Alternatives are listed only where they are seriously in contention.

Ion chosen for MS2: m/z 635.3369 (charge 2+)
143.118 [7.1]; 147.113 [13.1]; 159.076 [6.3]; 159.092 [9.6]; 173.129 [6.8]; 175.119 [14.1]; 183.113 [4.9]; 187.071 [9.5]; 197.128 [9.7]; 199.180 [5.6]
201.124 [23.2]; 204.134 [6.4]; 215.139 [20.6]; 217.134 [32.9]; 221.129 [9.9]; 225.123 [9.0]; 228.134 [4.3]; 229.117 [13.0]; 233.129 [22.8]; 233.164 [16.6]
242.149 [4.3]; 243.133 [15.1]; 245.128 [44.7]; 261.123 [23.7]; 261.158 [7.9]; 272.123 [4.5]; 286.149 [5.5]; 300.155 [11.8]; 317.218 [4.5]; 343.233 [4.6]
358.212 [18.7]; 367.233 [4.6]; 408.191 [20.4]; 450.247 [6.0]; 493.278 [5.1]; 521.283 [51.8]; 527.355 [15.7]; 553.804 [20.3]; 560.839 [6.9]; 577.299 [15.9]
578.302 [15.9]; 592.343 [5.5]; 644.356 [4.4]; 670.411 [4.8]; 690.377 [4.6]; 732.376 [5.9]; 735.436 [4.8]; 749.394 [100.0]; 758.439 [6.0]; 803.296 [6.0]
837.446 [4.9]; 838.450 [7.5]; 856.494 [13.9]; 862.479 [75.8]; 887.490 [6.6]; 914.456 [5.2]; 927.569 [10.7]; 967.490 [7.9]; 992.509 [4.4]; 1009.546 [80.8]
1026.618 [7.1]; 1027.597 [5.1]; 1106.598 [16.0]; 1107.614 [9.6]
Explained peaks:
175.119	y1+ +R
450.247	y3+ +FQ
862.479	y7+
1009.546	y8+ +F
1106.598	y9+ +P
553.804	y9++
261.123	b2+ +YP
408.191	b3+ +F
521.283	b4+ +I
749.394	b6+ +LD
967.490	b8+ +AF
286.149	y2-NH3+
732.376	y6-NH3+
992.509	y8-NH3+
233.129	a2+
493.278	a4+
159.076	int DA-CO
187.071	int DA
201.124	int LD-CO
217.134	int PF-CO
229.117	int LD
233.164	int FI-CO
245.128	int PF
261.158	int FI
300.155	int LDA
358.212	int PFI
Top hit: YPFILDAFQR (99%)
PTMs: none; Mass error: +3.1 ppm; From protein: Exosome RNA helicase MTR4 (MTREX, P42285); Residues: 136-145; Measured neutral mass: 1268.659 Da

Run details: Sample species: Homo sapiens. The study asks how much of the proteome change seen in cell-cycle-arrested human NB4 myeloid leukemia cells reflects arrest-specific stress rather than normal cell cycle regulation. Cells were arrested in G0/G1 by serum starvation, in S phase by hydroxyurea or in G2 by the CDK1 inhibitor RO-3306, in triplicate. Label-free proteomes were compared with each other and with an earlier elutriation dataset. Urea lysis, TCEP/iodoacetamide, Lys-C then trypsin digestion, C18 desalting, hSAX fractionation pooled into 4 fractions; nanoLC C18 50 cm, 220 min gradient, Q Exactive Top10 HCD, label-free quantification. Sample details: strain: NB4; material: cells; medium: RPMI-1640; method: label-free nanoLC-MS/MS, Q Exactive, Top10 HCD. The experiment used HCD for fragmentation.